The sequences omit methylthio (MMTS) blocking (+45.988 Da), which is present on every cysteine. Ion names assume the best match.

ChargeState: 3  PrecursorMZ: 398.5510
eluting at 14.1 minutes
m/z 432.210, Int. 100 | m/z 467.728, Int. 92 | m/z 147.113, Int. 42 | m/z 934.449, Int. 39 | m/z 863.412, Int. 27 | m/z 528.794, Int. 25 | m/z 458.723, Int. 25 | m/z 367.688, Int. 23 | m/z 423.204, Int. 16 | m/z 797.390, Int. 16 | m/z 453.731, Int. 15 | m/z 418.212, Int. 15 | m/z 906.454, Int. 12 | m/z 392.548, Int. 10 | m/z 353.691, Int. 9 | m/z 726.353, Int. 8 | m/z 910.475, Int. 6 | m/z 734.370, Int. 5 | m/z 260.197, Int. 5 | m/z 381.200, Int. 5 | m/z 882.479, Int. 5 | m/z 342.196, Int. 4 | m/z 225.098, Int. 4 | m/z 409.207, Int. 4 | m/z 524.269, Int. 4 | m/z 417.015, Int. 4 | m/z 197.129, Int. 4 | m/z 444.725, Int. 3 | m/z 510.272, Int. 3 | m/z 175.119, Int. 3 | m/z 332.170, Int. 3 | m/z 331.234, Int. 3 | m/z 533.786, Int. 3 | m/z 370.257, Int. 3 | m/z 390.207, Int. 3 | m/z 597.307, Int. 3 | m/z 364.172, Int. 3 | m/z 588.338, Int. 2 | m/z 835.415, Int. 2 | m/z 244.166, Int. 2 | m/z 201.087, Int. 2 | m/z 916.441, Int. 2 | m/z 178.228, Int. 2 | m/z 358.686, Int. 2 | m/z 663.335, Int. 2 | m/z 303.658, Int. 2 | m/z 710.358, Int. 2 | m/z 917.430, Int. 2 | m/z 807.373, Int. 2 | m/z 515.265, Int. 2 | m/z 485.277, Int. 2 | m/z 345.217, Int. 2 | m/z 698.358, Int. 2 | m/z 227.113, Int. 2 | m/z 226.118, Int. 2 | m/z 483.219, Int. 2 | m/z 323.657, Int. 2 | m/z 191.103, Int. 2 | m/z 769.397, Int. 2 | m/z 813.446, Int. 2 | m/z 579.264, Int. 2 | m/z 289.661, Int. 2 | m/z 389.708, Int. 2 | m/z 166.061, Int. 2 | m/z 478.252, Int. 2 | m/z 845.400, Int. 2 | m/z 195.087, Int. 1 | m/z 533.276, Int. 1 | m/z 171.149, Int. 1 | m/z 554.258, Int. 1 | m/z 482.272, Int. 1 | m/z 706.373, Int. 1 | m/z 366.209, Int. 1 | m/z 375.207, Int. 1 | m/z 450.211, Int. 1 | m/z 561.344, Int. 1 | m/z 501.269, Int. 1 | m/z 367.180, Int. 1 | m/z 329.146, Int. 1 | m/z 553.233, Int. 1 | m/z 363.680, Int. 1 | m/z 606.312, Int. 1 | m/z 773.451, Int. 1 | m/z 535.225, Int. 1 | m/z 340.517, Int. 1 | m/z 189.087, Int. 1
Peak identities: y1 +K = 147.113, y2 +I = 260.197, y3 +A = 331.234, y6 +GAE = 588.338, y8 +PQ = 813.446, y9++ +R = 485.277, y10++ +S = 528.794, b2 +HS = 225.098, b3 +R = 381.200, b3++ = 191.103, b4 +P = 478.252, b5 +Q = 606.312, b5++ = 303.658, b6 +G = 663.335, b6++ = 332.170, b7 +A = 734.370, b7++ = 367.688, b8 +E = 863.412, b8++ = 432.210, b9 +A = 934.449, b9++ = 467.728, b10++ +I = 524.269, b3-NH3 = 364.172, b6-NH3++ = 323.657, b7-H2O++ = 358.686, b8-H2O = 845.400, b8-H2O++ = 423.204, b9-H2O = 916.441, b9-NH3 = 917.430, b9-H2O++ = 458.723, b10-H2O++ = 515.265, a7 = 706.373, a8 = 835.415, a9 = 906.454, prec-H2O+++ = 392.548, internal AE = 201.087, internal PQ = 226.118, internal GAEA = 329.146, internal PQGAE = 483.219, internal PQGAEA = 554.258
Suggested sequence: HSRPQGAEAIK
Assignment confidence: very strong
Mods: none
Intensity explained: 76%
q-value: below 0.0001
Source protein: DNA-directed RNA polymerase I subunit RPA1 (Polr1a, O35134)
Residues: 1486-1496
Taxon: Mus musculus
Observed mass: 1192.631 Da
Order not shown by the fragments: none

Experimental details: The sample material stems from Mus musculus. Recorded for this sample: strain: TSGFP trophoblast stem cell line; material: trophoblast stem cells; genotype: Tbl1x-3xFlag overexpression; treatment: PD0325901; dose: 3 µM; extract: anti-FLAG co-immunoprecipitation of nuclear extract, on-bead digest; method: Orbitrap Fusion Lumos. Proteolysis was carried out with trypsin. Dissociation method: HCD.